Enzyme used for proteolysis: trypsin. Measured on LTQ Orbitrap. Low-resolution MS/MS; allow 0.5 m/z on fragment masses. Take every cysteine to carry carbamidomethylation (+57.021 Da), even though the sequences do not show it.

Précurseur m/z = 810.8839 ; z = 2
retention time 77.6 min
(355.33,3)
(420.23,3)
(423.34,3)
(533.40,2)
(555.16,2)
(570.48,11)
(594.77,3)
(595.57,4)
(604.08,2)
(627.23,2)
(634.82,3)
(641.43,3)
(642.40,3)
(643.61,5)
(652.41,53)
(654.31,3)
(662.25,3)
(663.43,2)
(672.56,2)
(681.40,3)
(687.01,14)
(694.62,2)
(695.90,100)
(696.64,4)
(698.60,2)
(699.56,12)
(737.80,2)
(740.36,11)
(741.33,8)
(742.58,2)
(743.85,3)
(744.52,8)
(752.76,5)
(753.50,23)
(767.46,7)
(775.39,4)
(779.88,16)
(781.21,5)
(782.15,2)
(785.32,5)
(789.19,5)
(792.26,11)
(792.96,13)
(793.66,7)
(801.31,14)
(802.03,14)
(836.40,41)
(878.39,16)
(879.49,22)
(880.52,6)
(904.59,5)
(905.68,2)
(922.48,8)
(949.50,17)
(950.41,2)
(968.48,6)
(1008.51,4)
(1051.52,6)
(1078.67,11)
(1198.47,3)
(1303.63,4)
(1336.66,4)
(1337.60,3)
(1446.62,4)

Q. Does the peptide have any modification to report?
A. Yes (a heavy SILAC label on R13).

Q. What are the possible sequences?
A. DDSPQEIHEFLER[Label:13C(6)]
Confidence: firm

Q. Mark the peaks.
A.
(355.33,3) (?)
(420.23,3) (?)
(423.34,3) (y_3)
(533.40,2) (?)
(555.16,2) (?)
(570.48,11) (y_4)
(594.77,3) (?)
(595.57,4) (?)
(604.08,2) (y_9++)
(627.23,2) (?)
(634.82,3) (?)
(641.43,3) (?)
(642.40,3) (?)
(643.61,5) (?)
(652.41,53) (y_10++)
(654.31,3) (b_6-H2O)
(662.25,3) (?)
(663.43,2) (?)
(672.56,2) (?)
(681.40,3) (y_5-H2O)
(687.01,14) (y_11-H2O++)
(694.62,2) (?)
(695.90,100) (y_11++)
(696.64,4) (?)
(698.60,2) (?)
(699.56,12) (y_5)
(737.80,2) (?)
(740.36,11) (?)
(741.33,8) (?)
(742.58,2) (?)
(743.85,3) (?)
(744.52,8) (?)
(752.76,5) (?)
(753.50,23) (y_12++)
(767.46,7) (b_7-H2O)
(775.39,4) (?)
(779.88,16) (?)
(781.21,5) (?)
(782.15,2) (?)
(785.32,5) (b_7)
(789.19,5) (?)
(792.26,11) (?)
(792.96,13) (?)
(793.66,7) (?)
(801.31,14) (?)
(802.03,14) (parent-H2O++)
(836.40,41) (y_6)
(878.39,16) (?)
(879.49,22) (?)
(880.52,6) (?)
(904.59,5) (b_8-H2O)
(905.68,2) (b_8-H2O isotope)
(922.48,8) (b_8)
(949.50,17) (y_7)
(950.41,2) (y_7 isotope)
(968.48,6) (?)
(1008.51,4) (?)
(1051.52,6) (b_9)
(1078.67,11) (y_8)
(1198.47,3) (b_10)
(1303.63,4) (y_10)
(1336.66,4) (?)
(1337.60,3) (?)
(1446.62,4) (?)

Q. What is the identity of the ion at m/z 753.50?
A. m/z 753.50 corresponds to y_12++, i.e. the last 12 residues (DSPQEIHEFLER), charge 2+.